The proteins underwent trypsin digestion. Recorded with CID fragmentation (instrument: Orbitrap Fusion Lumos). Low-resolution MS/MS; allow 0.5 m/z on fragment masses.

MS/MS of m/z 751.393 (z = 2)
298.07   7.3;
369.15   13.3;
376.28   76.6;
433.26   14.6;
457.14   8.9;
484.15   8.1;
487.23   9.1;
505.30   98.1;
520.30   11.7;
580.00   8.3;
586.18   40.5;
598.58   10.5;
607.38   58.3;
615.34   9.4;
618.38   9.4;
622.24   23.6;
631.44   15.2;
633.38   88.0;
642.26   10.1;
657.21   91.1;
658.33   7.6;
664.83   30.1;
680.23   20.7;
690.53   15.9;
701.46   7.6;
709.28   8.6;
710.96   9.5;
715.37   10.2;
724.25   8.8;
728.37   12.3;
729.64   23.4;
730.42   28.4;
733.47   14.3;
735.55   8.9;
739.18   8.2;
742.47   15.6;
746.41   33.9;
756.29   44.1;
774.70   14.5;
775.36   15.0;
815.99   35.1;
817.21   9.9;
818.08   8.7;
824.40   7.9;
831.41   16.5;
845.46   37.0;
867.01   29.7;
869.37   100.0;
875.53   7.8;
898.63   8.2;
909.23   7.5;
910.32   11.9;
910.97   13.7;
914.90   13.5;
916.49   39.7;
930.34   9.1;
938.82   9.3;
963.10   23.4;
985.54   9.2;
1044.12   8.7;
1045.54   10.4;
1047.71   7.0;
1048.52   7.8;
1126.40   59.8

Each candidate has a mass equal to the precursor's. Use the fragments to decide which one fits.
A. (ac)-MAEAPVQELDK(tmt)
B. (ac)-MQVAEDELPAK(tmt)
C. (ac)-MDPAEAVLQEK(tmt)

(ac)-MDPAEAVLQEK(tmt), labeled C. b and y ions matched in the spectrum: 5 for A, 5 for B and 15 for C.

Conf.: secure
Ions assigned:
mz,ion
376.28,y1
457.14,b4
487.23,y2-H2O
505.30,y2
586.18,b5
607.38,y9++
615.34,y3-H2O
633.38,y3
657.21,b6
658.33,b6 iso1
664.83,y10++
728.37,y4-H2O
742.47,precursor-H2O++
746.41,y4
756.29,b7
845.46,y5
869.37,b8
916.49,y6
1045.54,y7
1126.40,b10